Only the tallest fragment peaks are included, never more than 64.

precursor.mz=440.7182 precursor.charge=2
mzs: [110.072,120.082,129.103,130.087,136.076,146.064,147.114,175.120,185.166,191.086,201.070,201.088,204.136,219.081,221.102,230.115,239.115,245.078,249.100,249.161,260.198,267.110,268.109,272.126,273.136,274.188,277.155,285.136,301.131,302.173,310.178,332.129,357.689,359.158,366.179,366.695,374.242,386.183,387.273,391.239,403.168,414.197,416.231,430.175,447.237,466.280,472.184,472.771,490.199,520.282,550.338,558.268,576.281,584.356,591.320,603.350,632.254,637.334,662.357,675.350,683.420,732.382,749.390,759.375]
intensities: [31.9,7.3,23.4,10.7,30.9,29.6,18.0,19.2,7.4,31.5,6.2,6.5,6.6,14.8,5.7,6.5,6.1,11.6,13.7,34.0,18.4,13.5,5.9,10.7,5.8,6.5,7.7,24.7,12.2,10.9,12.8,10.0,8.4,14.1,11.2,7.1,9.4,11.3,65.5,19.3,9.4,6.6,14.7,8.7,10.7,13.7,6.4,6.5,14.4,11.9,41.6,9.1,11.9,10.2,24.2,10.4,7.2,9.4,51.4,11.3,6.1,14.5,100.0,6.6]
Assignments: y1 147.114 | y2 260.198 | y3 391.239 | y4 520.282 | y5 591.320 | y6 662.357 | y7 749.390 | b2 219.081 | b5 490.199 | y1-H2O 129.103 | y1-NH3 130.087 | b2-H2O 201.070 | b5-H2O 472.184 | a2 191.086 | internal-SAA 230.115 | internal-AAE 272.126 | internal-AEM 332.129 | internal-SAAE 359.158 | internal-AAEM 403.168
Suggested sequence: MSAAEMLK
Confidence: 0.99
Elemental formula: C36H65N9O12S2 | Share of listed intensity explained: 39% | Protein match: NHS-like protein 1 (NHSL1, Q5SYE7) | Residues: 1440-1447 | Precursor neutral mass: 879.422 Da

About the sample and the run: The material is from Homo sapiens. The digesting enzyme was trypsin. Fragmentation used: HCD.